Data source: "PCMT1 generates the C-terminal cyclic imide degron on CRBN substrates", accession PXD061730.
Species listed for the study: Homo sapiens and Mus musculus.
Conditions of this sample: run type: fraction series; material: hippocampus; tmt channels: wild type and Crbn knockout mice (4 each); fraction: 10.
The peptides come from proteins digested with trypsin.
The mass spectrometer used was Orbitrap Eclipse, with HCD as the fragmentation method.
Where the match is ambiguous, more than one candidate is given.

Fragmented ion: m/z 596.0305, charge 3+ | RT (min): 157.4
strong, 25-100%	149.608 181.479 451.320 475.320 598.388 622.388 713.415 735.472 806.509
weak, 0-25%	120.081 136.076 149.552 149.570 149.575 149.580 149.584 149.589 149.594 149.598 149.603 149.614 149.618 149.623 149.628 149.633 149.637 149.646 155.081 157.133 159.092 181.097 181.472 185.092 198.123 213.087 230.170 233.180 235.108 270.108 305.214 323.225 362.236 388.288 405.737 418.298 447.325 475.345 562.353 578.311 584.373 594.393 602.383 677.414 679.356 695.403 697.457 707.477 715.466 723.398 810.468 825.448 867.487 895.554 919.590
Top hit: [+304.2071]-GIFLAIGPDFK[+304.2071]
Confidence: confident, 99%
Could also be: none
Mods: a TMTpro tag on the N-terminus and a TMTpro tag on K11; Theoretical neutral mass: 1785.0686 Da; Precursor error: +0.6 ppm; Explained intensity: 68%; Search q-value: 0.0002; Source protein: Glycerophosphocholine cholinephosphodiesterase ENPP6 (Enpp6, Q8BGN3); Position in protein: 365-375; Precursor neutral mass: 1785.070 Da
Annotation: 120.08 Imm-F; 155.08 int(GP); 185.09 int(PD-CO); 213.09 int(PD); 270.11 int(GPD); 305.21 cleaved tag; 362.24 b(1); 405.74 y(4)^2; 447.33 a(2); 451.32 y(1); 475.32 b(2); 594.39 a(3); 598.39 y(2); 622.39 b(3); 695.40 y(3)-H2O; 707.48 a(4); 713.42 y(3); 735.47 b(4); 806.51 b(5); 810.47 y(4); 867.49 y(5); 919.59 b(6)